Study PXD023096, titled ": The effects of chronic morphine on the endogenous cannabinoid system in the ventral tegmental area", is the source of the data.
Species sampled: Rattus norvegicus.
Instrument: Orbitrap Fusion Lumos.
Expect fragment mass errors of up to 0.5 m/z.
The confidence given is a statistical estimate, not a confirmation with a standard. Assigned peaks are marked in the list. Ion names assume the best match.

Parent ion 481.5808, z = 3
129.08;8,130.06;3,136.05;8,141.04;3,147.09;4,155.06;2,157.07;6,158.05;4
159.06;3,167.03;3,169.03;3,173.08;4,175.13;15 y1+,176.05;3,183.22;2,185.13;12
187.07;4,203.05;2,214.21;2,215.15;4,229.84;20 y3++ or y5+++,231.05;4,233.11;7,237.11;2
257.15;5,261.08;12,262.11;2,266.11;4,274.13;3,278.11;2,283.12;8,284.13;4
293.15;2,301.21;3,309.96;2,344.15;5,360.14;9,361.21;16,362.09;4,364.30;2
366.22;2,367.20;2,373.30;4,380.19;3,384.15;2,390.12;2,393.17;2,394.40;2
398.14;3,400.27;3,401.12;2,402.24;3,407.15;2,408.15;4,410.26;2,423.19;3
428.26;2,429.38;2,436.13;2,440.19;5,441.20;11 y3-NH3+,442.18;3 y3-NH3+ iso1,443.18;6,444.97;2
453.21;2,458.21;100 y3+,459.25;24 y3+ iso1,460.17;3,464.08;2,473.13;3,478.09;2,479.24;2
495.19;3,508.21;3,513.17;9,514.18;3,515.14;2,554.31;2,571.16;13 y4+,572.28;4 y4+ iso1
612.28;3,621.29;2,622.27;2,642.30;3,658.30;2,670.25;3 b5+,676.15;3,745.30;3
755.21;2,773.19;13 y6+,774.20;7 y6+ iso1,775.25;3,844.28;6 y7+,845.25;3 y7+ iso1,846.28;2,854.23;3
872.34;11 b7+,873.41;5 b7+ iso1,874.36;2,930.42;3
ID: Y[Phospho]EILASDLLK[Acetyl]R (prob. 65%); alternatively YEILAS[Phospho]DLLK[Acetyl]R (prob. 30%)
These differ only in where the modification sits.
Protein's organism: Rattus norvegicus | Observed mass: 1441.721 Da